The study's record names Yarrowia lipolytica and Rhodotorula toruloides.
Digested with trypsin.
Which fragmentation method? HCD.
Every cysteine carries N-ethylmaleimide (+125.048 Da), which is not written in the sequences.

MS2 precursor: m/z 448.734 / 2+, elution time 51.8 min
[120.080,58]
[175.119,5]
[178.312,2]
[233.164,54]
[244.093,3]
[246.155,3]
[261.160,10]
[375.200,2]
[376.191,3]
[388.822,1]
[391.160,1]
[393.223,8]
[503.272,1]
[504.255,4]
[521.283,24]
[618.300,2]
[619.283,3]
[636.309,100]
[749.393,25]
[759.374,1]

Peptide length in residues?
It contains 7 residues.

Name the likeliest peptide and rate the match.
FLDQFAR - firm

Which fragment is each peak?
120.08	immonium F
175.12	y1
233.16	a2
244.09	int DQ
246.16	y2
261.16	b2
375.20	y6^2
391.16	int DQF
393.22	y3
503.27	y4-H2O
521.28	y4
618.30	y5-H2O
619.28	y5-NH3
636.31	y5
749.39	y6

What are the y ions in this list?
y1, y2, y3, y4, y5 and y6.

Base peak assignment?
The signal at m/z 636.309 corresponds to y5, namely the last 5 residues (DQFAR), charge 1+.

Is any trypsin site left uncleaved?
There are none.